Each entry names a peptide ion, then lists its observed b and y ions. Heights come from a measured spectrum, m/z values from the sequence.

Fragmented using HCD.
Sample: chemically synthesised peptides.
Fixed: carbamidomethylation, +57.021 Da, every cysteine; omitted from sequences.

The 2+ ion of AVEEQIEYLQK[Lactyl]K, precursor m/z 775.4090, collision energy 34
147.113	30	y1
171.113	80	b2
300.155	26	b3
347.229	100	y2
429.198	14	b4
475.287	33	y3
557.257	10	b5
588.372	46	y4
670.341	10	b6
751.435	53	y5
880.477	82	y6
993.562	56	y7
1121.620	23	y8
1203.589	8	b10
1250.663	18	y9
1379.705	19	y10

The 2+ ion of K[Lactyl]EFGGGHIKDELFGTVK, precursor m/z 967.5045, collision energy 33
147.113	72	y1
246.181	59	y2
330.166	100	b2
347.229	42	y3
404.250	68	y4
477.234	38	b3
551.319	56	y5
664.403	20	y6
692.349	22	b12++
729.391	28	y14++
785.358	79	b7
793.445	31	y7
802.925	60	y15++
844.918	17	b15++
867.446	26	y16++
894.452	14	b16++
898.442	58	b8
908.472	45	y8
1026.537	21	b9
1036.567	61	y9
1141.564	37	b10
1149.651	41	y10
1270.606	42	b11
1383.690	28	b12
1457.775	23	y14
1530.759	24	b13
1587.780	24	b14
1604.843	21	y15

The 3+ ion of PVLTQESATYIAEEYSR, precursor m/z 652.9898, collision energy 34
175.119	19	y1
197.128	17	b2
262.151	8	y2
310.213	8	b3
411.260	4	b4
425.214	20	y3
539.319	8	b5
554.257	27	y4
645.304	3	y11++
668.361	15	b6
683.299	48	y5
754.337	100	y6
826.430	5	b8
867.421	46	y7
927.478	12	b9
1030.484	18	y8
1090.542	4	b10
1131.532	9	y9
1202.569	2	y10

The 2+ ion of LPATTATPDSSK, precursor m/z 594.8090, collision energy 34
147.113	13	y1
211.144	37	b2
234.145	8	y2
282.181	14	b3
317.656	1	y6++
321.177	26	y3
383.229	7	b4
436.204	6	y4
454.222	2	y9++
484.277	1	b5
533.257	91	y5
538.267	57	y11++
555.314	2	b6
634.304	38	y6
656.361	3	b7
705.341	41	y7
806.389	59	y8
868.441	2	b9
907.437	100	y9
978.474	93	y10
1075.527	23	y11

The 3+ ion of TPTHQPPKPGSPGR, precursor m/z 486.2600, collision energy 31
165.100	1	y3++
175.119	14	y1
199.108	13	b2
232.140	1	y2
283.140	8	b5++
285.653	56	y6++
300.155	2	b3
329.193	5	y3
331.666	9	b6++
349.701	1	y7++
380.193	5	b7++
398.227	3	y8++
416.225	7	y4
437.214	9	b4
444.240	3	b8++
446.754	31	y9++
473.247	17	y5
492.767	3	b9++
510.783	4	y10++
564.793	1	b11++
565.273	23	b5
570.299	100	y6
579.312	14	y11++
629.836	19	y12++
662.326	6	b6
678.363	6	y13++
698.394	2	y7
759.378	1	b7
795.447	8	y8
887.473	1	b8
892.500	18	y9
1020.559	1	y10
1041.548	1	b10

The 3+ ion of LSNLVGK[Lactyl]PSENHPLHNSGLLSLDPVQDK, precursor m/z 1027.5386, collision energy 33
147.113	12	y1
201.123	5	b2
262.140	5	y2
315.166	51	b3
390.198	17	y3
428.250	18	b4
489.267	6	y4
527.319	6	b5
586.320	100	y5
701.346	9	y6
866.965	8	y16++
901.463	15	y8
992.516	11	y18++
1014.547	7	y9
1149.080	28	y21++
1277.648	9	y23++
1732.923	6	y16

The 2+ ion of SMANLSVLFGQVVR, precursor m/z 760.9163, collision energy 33
175.119	24	y1
219.080	25	b2
274.187	4	y2
290.117	7	b3
373.256	4	y3
404.160	12	b4
459.282	4	y8++
501.314	3	y4
517.244	11	b5
558.336	30	y5
559.340	4	y10++
705.404	41	y6
818.488	61	y7
917.557	33	y8
1004.589	100	y9
1117.673	22	y10
1231.716	17	y11
1302.753	15	y12

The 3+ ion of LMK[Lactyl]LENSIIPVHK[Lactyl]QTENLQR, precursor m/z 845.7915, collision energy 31
175.119	17	y1
245.132	10	b2
303.178	5	y2
330.177	16	y5++
344.191	1	b5++
416.262	8	y3
445.248	100	b3
530.305	14	y4
557.812	1	b9++
558.332	10	b4
613.318	33	y9++
662.852	4	y10++
711.378	95	y11++
724.403	1	b12++
760.395	14	y6
767.920	27	y12++
801.417	2	b6
824.461	9	b13++
824.462	9	y13++
867.979	15	y14++
888.450	24	b7
888.453	24	y7
925.000	32	y15++
989.521	34	y16++
1001.534	3	b8
1003.535	7	b16++
1046.063	20	y17++
1088.569	23	y8
1146.121	22	y18++
1211.642	2	y19++
1225.628	19	y9
1324.697	4	y10
1421.750	60	y11
1534.834	9	y12
1877.020	1	b15

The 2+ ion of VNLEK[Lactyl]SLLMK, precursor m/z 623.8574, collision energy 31
147.113	44	y1
214.119	100	b2
278.153	28	y2
327.203	15	b3
372.200	2	b6++
391.237	23	y3
456.245	5	b4
460.760	3	y7++
485.284	1	b8++
504.321	14	y4
517.302	10	y8++
591.353	23	y5
656.361	3	b5
743.393	5	b6
791.470	48	y6
856.477	2	b7
920.512	57	y7
1033.596	47	y8
1147.639	17	y9

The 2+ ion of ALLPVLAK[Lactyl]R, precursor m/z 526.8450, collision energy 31
175.119	11	y1
185.128	59	b2
298.213	9	b3
329.716	1	y5++
375.235	3	y2
378.242	44	y6++
395.265	1	b4
434.784	6	y7++
446.272	12	y3
491.326	1	y8++
494.334	1	b5
559.356	35	y4
658.425	18	y5
755.477	100	y6
868.561	8	y7

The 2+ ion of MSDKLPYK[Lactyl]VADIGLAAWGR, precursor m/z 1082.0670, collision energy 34
175.119	15	y1
232.140	11	y2
418.220	13	y3
489.257	9	y4
560.294	22	y5
673.378	7	y6
730.399	36	y7
794.928	7	y14++
843.484	35	y8
851.470	4	y15++
958.510	22	y9
1029.548	42	y10
1128.616	37	y11
1328.732	21	y12
1491.795	5	y13
1588.848	100	y14